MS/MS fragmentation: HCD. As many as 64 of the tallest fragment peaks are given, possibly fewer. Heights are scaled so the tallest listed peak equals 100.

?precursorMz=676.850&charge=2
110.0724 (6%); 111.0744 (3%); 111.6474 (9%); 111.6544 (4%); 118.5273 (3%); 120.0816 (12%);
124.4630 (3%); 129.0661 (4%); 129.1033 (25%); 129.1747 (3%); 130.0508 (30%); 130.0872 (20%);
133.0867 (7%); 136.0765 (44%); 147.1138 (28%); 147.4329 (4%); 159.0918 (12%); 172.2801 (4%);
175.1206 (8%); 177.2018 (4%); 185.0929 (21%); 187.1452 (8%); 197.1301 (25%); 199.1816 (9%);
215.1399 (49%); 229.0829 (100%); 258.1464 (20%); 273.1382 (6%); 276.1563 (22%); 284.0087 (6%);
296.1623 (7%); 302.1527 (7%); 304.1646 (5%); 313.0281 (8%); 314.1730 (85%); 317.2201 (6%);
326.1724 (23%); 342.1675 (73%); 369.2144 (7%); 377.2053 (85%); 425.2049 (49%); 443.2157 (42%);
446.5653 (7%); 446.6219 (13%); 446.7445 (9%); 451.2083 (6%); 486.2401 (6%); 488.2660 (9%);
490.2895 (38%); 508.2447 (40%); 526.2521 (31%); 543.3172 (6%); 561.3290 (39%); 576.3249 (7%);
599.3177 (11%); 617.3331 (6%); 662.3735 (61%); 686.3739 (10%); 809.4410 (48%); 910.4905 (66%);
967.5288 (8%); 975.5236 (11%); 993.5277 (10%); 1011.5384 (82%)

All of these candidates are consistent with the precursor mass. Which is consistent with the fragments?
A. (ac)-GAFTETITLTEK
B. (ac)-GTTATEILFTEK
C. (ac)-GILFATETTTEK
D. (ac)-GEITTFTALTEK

Option D.

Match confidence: 0.90
Assigned peaks: 120.08 -> immonium F; 129.10 -> y1-H2O; 130.09 -> y1-NH3; 147.11 -> y1; 187.15 -> IT-CO internal; 197.13 -> IT-H2O internal; 215.14 -> IT internal; 229.08 -> b2; 258.15 -> y2-H2O; 276.16 -> y2; 314.17 -> a3; 342.17 -> b3; 377.21 -> y3; 425.20 -> b4-H2O; 443.22 -> b4; 446.74 -> y8-H2O++; 490.29 -> y4; 526.25 -> b5-H2O; 543.32 -> y5-H2O; 561.33 -> y5; 662.37 -> y6; 809.44 -> y7; 910.49 -> y8; 993.53 -> y9-H2O; 1011.54 -> y9